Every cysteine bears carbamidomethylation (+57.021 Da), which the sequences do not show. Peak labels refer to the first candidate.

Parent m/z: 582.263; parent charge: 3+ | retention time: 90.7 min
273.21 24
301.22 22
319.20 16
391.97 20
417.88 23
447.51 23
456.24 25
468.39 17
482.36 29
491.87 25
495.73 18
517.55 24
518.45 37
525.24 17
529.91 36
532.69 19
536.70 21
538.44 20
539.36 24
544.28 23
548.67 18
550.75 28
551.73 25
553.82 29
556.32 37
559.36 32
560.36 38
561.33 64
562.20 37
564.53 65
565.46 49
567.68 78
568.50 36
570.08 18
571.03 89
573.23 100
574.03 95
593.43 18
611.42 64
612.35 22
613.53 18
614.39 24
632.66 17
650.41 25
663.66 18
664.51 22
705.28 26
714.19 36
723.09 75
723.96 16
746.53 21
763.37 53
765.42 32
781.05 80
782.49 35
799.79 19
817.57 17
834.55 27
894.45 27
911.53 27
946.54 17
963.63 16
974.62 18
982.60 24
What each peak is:
319.20: y3 +GDK
482.36: y4 +Y
611.42: y5 +E
782.49: y6 +K[Carbamyl]
391.97: y6++
911.53: y7 +E
456.24: y7++
982.60: y8 +A
491.87: y8++
548.67: y9++ +L
723.09: y12++ +GYE
301.22: b2 +NW
650.41: b5 +GYE
763.37: b6 +L
834.55: b7 +A
417.88: b7++
963.63: b8 +E
632.66: b10++ +K[Carbamyl]E
714.19: b11++ +Y
894.45: y7-NH3
273.21: a2
612.35: y5 13C
Top candidate: NWGYELAEK[Carbamyl]EYGDK, probability 0.90
Elemental formula: C78H109N19O27
Calculated mass: 1743.7740 Da
Bond coverage: 8 of 13
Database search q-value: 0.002
Protein match: Isocitrate dehydrogenase [NADP] (icd, P39126)
Location: 234-247
Organism: Bacillus subtilis
Precursor neutral mass: 1743.767 Da

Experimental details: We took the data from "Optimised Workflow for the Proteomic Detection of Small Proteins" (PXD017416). Organism of origin: Bacillus subtilis subsp. subtilis str. 168. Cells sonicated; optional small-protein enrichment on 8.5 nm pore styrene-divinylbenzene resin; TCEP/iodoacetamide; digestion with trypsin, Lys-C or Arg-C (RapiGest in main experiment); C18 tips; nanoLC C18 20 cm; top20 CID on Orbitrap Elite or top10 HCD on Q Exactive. Conditions of this sample: strain: 168 trp+; material: cells; extract: Lys-C digest; method: LTQ Orbitrap Elite, CID. For digestion, trypsin was used. Acquired with CID fragmentation. Expect fragment mass errors of up to 0.5 m/z.